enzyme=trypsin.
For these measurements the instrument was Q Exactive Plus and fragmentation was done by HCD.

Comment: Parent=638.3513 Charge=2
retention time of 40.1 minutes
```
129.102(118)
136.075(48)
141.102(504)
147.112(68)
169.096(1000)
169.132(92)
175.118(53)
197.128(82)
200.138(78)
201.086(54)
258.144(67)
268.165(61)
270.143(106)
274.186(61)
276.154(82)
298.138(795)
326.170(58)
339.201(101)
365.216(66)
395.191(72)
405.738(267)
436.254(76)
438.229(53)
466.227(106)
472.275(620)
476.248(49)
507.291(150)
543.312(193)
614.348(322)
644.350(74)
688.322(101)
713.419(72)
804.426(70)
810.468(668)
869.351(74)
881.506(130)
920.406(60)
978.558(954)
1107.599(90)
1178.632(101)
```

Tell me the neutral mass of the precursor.
1274.688 Da; that is (m/z − 1.00728) times 2.

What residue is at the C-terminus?
K = lysine.

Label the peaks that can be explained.
  147.11 y1 +K
  276.15 y2 +E
  472.28 y4 +PV
  543.31 y5 +A
  614.35 y6 +A
  713.42 y7 +V
  810.47 y8 +P
  405.74 y8 2+
  881.51 y9 +A
  978.56 y10 +P
  1107.60 y11 +E
  1178.63 y12 +A
  169.10 b2 +PA
  298.14 b3 +E
  395.19 b4 +P
  466.23 b5 +A
  804.43 b9
  129.10 y1-H2O
  258.14 y2-H2O
  141.10 a2
  270.14 a3
  438.23 a5
  169.13 PV-CO internal
  197.13 PV internal
  201.09 AE internal
  268.17 APV internal
  326.17 PVE internal
  339.20 APVA internal
  365.22 PAPV internal
  436.25 PAPVA internal
  507.29 PAPVAA internal

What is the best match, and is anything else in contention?
PAEPAPVAAPVEK
Probability correct: 99%

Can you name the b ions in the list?
b2, b3, b4, b5 and b9.